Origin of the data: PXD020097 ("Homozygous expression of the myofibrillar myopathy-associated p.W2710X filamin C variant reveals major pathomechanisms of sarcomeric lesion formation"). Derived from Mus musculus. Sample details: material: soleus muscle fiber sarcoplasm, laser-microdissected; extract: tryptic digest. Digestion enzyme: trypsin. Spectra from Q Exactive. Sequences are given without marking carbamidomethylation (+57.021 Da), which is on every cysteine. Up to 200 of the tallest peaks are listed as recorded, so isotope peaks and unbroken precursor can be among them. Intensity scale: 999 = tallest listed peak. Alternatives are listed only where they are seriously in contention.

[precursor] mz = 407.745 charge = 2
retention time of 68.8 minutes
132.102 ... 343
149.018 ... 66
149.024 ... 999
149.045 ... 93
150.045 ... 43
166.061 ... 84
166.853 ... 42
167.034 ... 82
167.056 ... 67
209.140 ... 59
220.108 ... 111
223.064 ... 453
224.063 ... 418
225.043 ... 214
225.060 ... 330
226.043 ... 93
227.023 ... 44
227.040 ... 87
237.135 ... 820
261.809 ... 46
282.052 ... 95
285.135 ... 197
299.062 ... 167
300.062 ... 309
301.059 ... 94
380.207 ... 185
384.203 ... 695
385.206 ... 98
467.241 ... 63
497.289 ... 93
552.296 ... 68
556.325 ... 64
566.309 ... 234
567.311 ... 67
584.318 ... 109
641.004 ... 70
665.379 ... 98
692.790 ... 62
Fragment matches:
mz,ion
132.102,y1
237.135,b2
384.203,b3
497.289,b4
584.318,b5
566.309,b5-H2O
665.379,b6-H2O
209.140,a2
556.325,a5
385.206,b3 iso1
567.311,b5-H2O iso1
Matches: {"VHFLSVL": "98%"}
Modifications: none | Formula: C40H63N9O9 | Calculated monoisotopic mass: 813.4749 Da | Explained intensity: 37% | Backbone bonds with an ion: 5 of 6 | Protein: Titin (Ttn, A2ASS6) | Peptide ends: one end was not made by the enzyme